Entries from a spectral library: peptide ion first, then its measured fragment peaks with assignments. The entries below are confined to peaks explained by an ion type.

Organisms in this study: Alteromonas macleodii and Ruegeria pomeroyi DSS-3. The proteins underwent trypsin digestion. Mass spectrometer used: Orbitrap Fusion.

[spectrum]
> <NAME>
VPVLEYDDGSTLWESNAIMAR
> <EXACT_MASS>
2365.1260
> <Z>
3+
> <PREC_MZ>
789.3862
#             m/e           Height (%)    annotation
1             158.092       4             y1-NH3
2             159.091       100           imm. W
3             169.133       19            a2
4             175.119       55            y1
5             186.087       6             internal NA
6             187.144       4             internal TL-CO
7             197.128       35            b2
8             202.082       4             internal SN
9             215.139       5             internal TL
10            231.061       4             internal DD
11            243.134       4             internal LE
12            246.155       27            y2
13            272.173       5             internal LW-CO
14            273.120       6             internal SNA
15            296.196       7             b3
16            300.169       5             internal LW
17            310.211       17            internal PVL
18            316.127       6             internal WE
19            338.178       4             y6++
20            360.166       5             y3-NH3
21            377.196       27            y3
22            409.279       5             b4
23            439.253       21            internal PVLE
24            490.281       30            y4
25            538.324       19            b5
26            561.317       26            y5
27            602.317       9             internal PVLEY
28            675.355       24            y6
29            701.377       7             b6
30            762.390       94            y7
31            816.419       6             b7
32            891.431       81            y8
33            931.427       9             b8
34            988.450       13            b9
35            1057.486      8             b10-H2O
36            1059.489      6             y9-H2O
37            1077.509      82            y9
38            1158.524      34            b11-H2O
Match confidence: fairly confident

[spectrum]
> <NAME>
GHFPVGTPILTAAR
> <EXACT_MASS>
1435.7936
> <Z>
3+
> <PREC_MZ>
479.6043
#             m/e           Height (%)    annotation
1             158.092       12            y1-NH3
2             167.092       5             a2
3             175.119       50            y1
4             195.087       32            b2
5             226.118       7             internal TAA-H2O
6             229.130       9             y2-NH3
7             244.129       6             internal TAA
8             246.155       7             y2
9             254.149       4             internal PVG
10            300.166       7             y3-NH3
11            317.193       13            y3
12            324.145       8             b3-H2O
13            339.670       5             b7-H2O++
14            342.155       39            b3
15            371.235       12            y7++
16            388.197       14            b8-H2O++
17            400.230       4             y4-H2O
18            401.216       4             y4-NH3
19            418.240       54            y4
20            439.208       4             b4
21            513.315       7             y5-H2O
22            514.299       4             y5-NH3
23            531.324       100           y5
24            538.277       6             b5
25            595.298       8             b6
26            644.408       26            y6
27            668.348       6             a7
28            678.333       14            b7-H2O
29            696.343       20            b7
30            723.451       5             y7-H2O
31            741.459       26            y7
Match confidence: confident

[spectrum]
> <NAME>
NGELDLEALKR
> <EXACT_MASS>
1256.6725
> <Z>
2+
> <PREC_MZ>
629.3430
#             m/e           Height (%)    annotation
1             155.045       11            b2-NH3
2             157.133       8             internal AL-CO
3             158.092       7             y1-NH3
4             159.076       9             internal GE-CO
5             172.071       65            b2
6             175.119       67            y1
7             185.128       7             internal AL
8             187.071       11            internal GE
9             201.123       9             internal LD-CO
10            215.138       7             internal EL-CO
11            229.118       9             internal LD
12            243.133       8             internal EL
13            273.118       3             a3
14            283.103       6             b3-H2O
15            284.087       30            b3-NH3
16            301.114       83            b3
17            303.213       11            y2
18            365.234       8             y6++
19            397.170       6             b4-NH3
20            414.196       4             b4
21            416.298       7             y3
22            422.748       8             y7++
23            470.304       3             y4-NH3
24            479.287       13            y8++
25            487.335       44            y4
26            534.805       8             y9-H2O++
27            543.812       4             y9++
28            572.321       20            y10++
29            616.378       47            y5
30            620.830       12            precursor-NH3++
31            729.462       61            y6
32            826.472       8             y7-H2O
33            827.466       8             y7-NH3
34            844.486       100           y7
35            957.571       86            y8
36            1086.611      12            y9
Match confidence: confident